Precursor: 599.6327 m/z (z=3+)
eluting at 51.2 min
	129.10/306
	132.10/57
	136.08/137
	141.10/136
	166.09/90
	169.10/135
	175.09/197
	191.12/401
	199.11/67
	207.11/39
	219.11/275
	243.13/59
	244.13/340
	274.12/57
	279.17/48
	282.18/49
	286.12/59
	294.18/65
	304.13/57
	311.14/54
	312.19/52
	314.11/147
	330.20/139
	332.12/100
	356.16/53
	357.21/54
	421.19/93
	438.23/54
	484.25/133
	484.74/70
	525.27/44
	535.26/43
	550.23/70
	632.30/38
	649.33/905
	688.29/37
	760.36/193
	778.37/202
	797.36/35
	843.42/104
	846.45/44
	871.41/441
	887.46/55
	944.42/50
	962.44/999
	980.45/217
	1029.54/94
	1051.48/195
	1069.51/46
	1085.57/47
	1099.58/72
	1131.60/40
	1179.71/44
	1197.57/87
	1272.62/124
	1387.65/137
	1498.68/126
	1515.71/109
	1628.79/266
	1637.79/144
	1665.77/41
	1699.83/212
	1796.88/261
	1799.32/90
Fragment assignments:
132.10 y1 +I
279.17 y2 +F
1029.54 y8
1272.62 y11 +AGD
1387.65 y12 +D
1515.71 y13 +Q
1628.79 y14 +L
1699.83 y15 +A
169.10 b2 +PA
282.18 b3 +L
525.27 b5 +QD
1498.68 y13-17
141.10 a2
1796.88 prec
136.08 immonium Y
Rank 1: PALQDAGDSSRKEYFI, 99%
PTMs: none
Calculated monoisotopic mass: 1795.8741 Da
Share of listed intensity explained: 21%
Source protein: Glycophorin-C (GYPC, P04921)
Residues: 113-128
Organism: Homo sapiens
Neutral mass: 1795.876 Da
Residues whose order the peaks leave open: A6-D8, S9-Y14

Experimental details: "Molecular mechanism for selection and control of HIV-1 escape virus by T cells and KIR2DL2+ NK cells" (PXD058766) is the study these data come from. Species in the dataset: Homo sapiens and Human immunodeficiency virus 1. Conditions of this sample: strain: CD4.221-C*12:02; material: B lymphoblastoid cells; treatment: HIV-1 NL4-3 PolV472A infection; genotype: virus Pol V472A mutant; time: 3 days post infection; extract: HLA class I peptides (W6/32 immunoprecipitation); fraction: odd fraction pool. There was no protease digestion in this experiment. Data were collected on Q Exactive HF.